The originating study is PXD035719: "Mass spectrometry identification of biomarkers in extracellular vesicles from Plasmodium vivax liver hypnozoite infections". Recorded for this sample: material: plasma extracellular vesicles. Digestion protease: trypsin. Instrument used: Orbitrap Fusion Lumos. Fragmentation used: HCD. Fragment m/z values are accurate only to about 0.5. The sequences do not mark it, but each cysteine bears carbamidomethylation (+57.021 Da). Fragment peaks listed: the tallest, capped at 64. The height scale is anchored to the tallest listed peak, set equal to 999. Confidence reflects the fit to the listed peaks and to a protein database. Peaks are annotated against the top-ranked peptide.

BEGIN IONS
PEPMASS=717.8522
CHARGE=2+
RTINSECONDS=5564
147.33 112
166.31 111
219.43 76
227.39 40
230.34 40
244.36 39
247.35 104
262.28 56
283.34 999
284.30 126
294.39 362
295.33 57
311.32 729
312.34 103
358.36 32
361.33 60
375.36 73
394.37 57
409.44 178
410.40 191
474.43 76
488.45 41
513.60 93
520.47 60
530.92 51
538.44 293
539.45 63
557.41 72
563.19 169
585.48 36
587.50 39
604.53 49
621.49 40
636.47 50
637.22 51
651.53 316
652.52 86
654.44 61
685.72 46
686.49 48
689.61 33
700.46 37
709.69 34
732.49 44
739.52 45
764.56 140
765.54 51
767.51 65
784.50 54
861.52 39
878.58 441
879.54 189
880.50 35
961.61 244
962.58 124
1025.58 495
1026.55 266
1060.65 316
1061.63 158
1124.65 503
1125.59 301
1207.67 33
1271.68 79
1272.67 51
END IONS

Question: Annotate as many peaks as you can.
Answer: {"y_1 +K": 147.33, "y_2 +F": 294.39, "y_3 +D": 409.44, "y_4 +E": 538.44, "y_5 +I": 651.53, "y_6 +L": 764.56, "y_7 +N": 878.58, "y_8 +M(+15.99)": 1025.58, "y_8++": 513.60, "y_9 +V": 1124.65, "y_9++": 563.19, "y_10++ +F": 636.47, "b_2 +YF": 311.32, "b_3 +V": 410.40, "b_4 +M(+15.99)": 557.41, "b_6 +NL": 784.50, "y_4-H2O": 520.47, "y_7-NH3": 861.52, "b_5-NH3": 654.44, "b_6-NH3": 767.51, "a_2": 283.34, "y_5 isotope": 652.52, "y_6 isotope": 765.54, "y_7 isotope": 879.54, "y_8 isotope": 1026.55, "y_9 isotope": 1125.59}

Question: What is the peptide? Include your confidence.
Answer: YFVM(+15.99)NLIEDFK
Conf.: 99%
Runners-up: nothing close

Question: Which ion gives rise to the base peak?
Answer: The identity of the m/z 283.34 peak is a_2: the first 2 residues (YF), charge 1+, minus CO.

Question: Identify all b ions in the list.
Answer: b2, b3, b4 and b6.

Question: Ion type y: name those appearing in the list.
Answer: y1, y2, y3, y4, y5, y6, y7, y8, y9 and y10.